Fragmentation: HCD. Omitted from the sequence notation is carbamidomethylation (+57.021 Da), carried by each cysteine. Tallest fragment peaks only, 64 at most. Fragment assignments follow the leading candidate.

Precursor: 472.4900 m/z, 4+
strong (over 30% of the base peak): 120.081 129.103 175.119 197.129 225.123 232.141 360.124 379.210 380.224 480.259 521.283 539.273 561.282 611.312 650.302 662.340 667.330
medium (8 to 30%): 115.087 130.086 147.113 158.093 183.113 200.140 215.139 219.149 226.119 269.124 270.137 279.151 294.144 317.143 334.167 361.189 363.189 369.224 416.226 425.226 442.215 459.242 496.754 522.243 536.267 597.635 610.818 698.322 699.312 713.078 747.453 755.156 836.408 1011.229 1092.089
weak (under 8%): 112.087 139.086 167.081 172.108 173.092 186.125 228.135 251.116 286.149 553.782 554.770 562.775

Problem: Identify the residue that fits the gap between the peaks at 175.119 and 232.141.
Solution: The gap equals 57.022 and corresponds to glycine (G), which has a residue mass of 57.021.

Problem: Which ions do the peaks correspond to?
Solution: 480.259: y4 | 379.210: y3 | 667.330: b6 | 539.273: b5 | 561.282: y9++ | 175.119: y1 | 120.081: immonium F | 232.141: y2 | 650.302: b6-NH3 | 836.408: y7 | 610.818: y10++ | 334.167: b6++ | 442.215: internal NRGN | 158.093: y1-NH3 | 425.226: b4 | 522.243: b5-NH3 | 270.137: b5++ | 226.119: internal PQ | 200.140: internal QV-CO | 496.754: y8++ | 286.149: internal Q(+0.98)R | 112.087: immonium R-NH3 | 228.135: internal QV

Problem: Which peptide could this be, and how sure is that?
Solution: PNRGNQVQ(+0.98)RPQMTFGR (very likely, 95%)